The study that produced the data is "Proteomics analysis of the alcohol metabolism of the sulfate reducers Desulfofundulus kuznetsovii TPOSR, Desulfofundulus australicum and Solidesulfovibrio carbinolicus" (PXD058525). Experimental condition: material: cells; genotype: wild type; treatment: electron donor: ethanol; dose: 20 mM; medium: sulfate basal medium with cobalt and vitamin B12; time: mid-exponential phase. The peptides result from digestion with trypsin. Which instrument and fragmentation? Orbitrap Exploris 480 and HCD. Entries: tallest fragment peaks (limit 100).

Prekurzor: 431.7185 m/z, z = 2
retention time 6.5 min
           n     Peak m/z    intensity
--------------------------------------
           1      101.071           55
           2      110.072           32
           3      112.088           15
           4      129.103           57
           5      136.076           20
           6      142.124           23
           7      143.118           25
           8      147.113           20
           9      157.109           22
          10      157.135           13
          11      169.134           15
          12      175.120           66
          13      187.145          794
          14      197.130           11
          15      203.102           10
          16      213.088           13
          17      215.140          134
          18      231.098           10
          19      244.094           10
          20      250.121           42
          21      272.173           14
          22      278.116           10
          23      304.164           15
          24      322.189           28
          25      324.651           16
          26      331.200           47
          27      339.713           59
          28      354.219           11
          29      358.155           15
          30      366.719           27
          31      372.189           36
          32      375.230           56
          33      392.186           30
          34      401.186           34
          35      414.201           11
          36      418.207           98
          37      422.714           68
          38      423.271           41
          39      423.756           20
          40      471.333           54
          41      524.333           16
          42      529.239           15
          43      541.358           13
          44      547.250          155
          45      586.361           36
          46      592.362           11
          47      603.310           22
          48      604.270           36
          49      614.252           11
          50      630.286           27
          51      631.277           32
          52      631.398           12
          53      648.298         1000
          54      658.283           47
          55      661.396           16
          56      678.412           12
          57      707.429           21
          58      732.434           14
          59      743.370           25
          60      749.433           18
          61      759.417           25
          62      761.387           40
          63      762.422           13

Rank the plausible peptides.
TLTENER
P(correct): 99%

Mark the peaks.
- 112.088: immonium R-NH3
- 157.109: y(1)-H2O
- 175.120: y(1)
- 187.145: a(2)
- 197.130: b(2)-H2O
- 203.102: internal-TE-CO
- 213.088: internal-TE-H2O
- 215.140: b(2)
- 231.098: internal-TE
- 244.094: internal-EN
- 304.164: y(2)
- 324.651: y(5)(2+)
- 372.189: y(6)-H2O(2+)
- 418.207: y(3)
- 422.714: precursor-H2O(2+)
- 529.239: y(4)-H2O
- 547.250: y(4)
- 630.286: y(5)-H2O
- 631.277: y(5)-NH3
- 648.298: y(5)
- 743.370: y(6)-H2O
- 761.387: y(6)

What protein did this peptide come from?
Outer membrane protein assembly factor BamD (C3Y92_10390, A0A4V0YQV4, Solidesulfovibrio carbinolicus), residues 224 to 230.

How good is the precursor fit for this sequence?
Since the calculated m/z is 431.7169, the error works out to +3.7 ppm.

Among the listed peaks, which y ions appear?
y1, y2, y3, y4, y5 and y6.

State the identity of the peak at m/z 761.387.
m/z 761.387 is labelled y(6), which refers to the last 6 residues (LTENER), charge 1+.